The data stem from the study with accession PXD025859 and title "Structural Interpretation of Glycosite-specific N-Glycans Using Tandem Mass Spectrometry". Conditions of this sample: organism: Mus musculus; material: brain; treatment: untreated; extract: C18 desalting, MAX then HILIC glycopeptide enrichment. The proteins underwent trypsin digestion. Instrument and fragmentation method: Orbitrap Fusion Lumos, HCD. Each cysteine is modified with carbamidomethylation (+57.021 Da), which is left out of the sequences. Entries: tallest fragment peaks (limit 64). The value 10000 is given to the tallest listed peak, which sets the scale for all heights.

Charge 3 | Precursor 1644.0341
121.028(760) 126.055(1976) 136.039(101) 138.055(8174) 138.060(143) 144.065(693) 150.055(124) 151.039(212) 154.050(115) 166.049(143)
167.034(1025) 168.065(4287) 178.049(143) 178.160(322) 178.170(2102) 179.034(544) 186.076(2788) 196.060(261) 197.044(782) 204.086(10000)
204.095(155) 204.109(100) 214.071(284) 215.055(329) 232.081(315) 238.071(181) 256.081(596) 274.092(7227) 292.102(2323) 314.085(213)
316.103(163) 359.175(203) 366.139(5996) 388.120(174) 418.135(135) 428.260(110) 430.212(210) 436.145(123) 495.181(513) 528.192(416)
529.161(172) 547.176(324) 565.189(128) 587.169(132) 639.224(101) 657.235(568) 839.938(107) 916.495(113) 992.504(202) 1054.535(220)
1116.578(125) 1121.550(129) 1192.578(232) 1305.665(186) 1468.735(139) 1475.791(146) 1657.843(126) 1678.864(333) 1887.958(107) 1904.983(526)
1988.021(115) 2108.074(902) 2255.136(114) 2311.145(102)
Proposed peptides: {"LMNAPLYLAEWQN[Glycan:HexNAc5Hex7NeuAc3]ITK picked at isotope +2": "fairly confident, 90%"}
Modifications: an N-glycan of composition HexNAc5Hex7NeuAc3 on N13 | Formula: C203H323N29O108S | Cleavages seen: 5 of 15 | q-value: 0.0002 | Source protein: Amino acid transporter heavy chain SLC3A2 (Slc3a2, P10852) | Protein's organism: Mus musculus
Annotation: 138.055 (ox HexNAc fragment); 144.065 (ox HexNAc fragment); 168.065 (ox HexNAc-2H2O); 186.076 (ox HexNAc-H2O); 204.086 (ox HexNAc); 274.092 (ox NeuAc-H2O); 292.102 (ox NeuAc); 359.175 (b3); 366.139 (ox HexHexNAc); 430.212 (b4); 528.192 (ox Hex2HexNAc); 657.235 (ox HexHexNAcNeuAc); 916.495 (b8); 1054.535 (Y1^2); 1116.578 (b10); 1475.791 (y12); 1657.843 (b14); 1904.983 (Y0); 2108.074 (Y1); 2311.145 (Y2)